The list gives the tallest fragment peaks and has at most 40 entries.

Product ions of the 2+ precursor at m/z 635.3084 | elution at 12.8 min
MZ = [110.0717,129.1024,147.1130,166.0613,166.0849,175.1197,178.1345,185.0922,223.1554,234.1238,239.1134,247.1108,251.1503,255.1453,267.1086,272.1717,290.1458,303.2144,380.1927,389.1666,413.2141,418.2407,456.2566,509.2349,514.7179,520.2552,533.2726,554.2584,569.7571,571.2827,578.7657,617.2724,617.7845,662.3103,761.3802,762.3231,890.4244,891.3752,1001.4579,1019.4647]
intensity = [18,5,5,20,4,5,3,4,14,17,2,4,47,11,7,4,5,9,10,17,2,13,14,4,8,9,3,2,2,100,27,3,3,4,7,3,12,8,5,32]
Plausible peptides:
- LHEEVEDDRK (99%)
Elemental formula: C52H84N16O21
Calculated monoisotopic mass: 1268.5997 Da
Bonds covered: 9 of 9
Protein's organism: Caenorhabditis elegans
Precursor neutral mass: 1268.602 Da
Order not fixed by the main ion series: none
Peak labels:
b2	251.1503
y8	1019.4647
y9++	578.7657
immonium H	110.0717
a2	223.1554
y3	418.2407
y7	890.4244
b3	380.1927
y2	303.2144
y6	761.3802
int HE	267.1086
y8-H2O	1001.4579
y1-H2O	129.1024
y1	147.1130
b4	509.2349
y5	662.3103
y4	533.2726
int HE-CO	239.1134
y9-H2O++	569.7571

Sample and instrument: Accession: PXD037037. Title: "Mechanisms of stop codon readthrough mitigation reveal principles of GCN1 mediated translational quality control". Species listed for the study: Caenorhabditis elegans and Homo sapiens. Digestion: trypsin. Recorded with HCD fragmentation (instrument: Q Exactive HF).